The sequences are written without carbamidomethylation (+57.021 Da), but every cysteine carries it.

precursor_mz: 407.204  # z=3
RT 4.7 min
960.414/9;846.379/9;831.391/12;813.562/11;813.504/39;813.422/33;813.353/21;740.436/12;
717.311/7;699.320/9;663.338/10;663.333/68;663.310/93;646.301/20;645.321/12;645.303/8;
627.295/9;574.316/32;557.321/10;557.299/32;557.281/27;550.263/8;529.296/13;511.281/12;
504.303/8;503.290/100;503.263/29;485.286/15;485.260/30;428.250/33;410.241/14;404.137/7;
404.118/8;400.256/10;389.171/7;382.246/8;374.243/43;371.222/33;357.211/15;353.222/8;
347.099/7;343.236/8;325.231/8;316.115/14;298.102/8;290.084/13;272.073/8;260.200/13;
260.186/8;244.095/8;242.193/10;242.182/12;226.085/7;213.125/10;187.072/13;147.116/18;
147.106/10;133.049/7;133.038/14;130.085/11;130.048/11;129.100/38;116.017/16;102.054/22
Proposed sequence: KIEGECENLK
How sure: confident
Theoretical neutral mass: 1218.5914 Da
Cleavages seen: 7 of 9
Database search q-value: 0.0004
Precursor neutral mass: 1218.590 Da
Order taken from the database: K1-I2, L9-K10
Matched peaks:
260.200,y2
374.243,y3
503.290,y4
663.310,y5
242.182,b2
371.222,b3
428.250,b4
557.299,b5
717.311,b6
846.379,b7
960.414,b8
130.085,y1-NH3
357.211,y3-NH3
645.303,y5-H2O
353.222,b3-H2O
410.241,b4-H2O
699.320,b6-H2O
343.236,a3
400.256,a4
298.102,internal EGE-H2O
316.115,internal EGE
102.054,immonium E

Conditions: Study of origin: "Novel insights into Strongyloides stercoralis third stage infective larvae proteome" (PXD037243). The specimen is from Strongyloides stercoralis. The sample: material: infective third-stage larvae (iL3); time: 3 days agar plate culture; extract: RapiGest SF in TEAB lysate, tryptic digest. Peptides were produced with trypsin as the protease. Instrument of acquisition: TripleTOF 5600.